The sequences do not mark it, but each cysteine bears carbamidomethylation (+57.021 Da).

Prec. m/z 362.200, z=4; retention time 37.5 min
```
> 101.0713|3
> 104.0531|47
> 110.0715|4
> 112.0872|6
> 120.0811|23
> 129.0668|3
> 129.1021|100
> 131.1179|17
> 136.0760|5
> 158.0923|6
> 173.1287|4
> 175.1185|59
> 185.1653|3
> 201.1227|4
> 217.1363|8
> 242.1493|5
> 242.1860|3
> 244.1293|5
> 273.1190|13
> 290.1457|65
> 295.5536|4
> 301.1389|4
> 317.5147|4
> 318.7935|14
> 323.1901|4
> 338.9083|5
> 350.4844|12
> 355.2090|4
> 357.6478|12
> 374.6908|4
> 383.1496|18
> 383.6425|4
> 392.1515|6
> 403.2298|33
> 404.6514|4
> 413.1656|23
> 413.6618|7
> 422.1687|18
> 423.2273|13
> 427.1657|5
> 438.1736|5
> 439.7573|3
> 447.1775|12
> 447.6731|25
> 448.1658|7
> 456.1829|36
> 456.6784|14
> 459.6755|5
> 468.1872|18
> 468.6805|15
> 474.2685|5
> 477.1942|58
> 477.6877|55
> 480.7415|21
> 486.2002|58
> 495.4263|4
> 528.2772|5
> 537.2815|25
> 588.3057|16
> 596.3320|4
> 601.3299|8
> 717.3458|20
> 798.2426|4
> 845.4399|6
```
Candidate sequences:
  MLKLDKENAIDR (50%)
  MLKLDKENALDR (50%)
These differ only by I and L, which have the same mass.
Measured neutral mass: 1444.771 Da
What each peak is (first sequence): 104.0531 -> Imm-M; 112.0872 -> Imm-R-NH3; 158.0923 -> y1-NH3; 175.1185 -> y1; 217.1363 -> a2; 273.1190 -> y2-NH3; 290.1457 -> y2; 403.2298 -> y3; 423.2273 -> y7++; 474.2685 -> y4; 480.7415 -> y8++; 528.2772 -> y9-H2O++; 537.2815 -> y9++; 588.3057 -> y5; 601.3299 -> b5; 717.3458 -> y6; 845.4399 -> y7

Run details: Taxon: Homo sapiens. Conditions of this sample: material: saphenous vein tissue; clinical group: varicose vein; extract: 4 M guanidine hydrochloride extract. Fragmentation: HCD.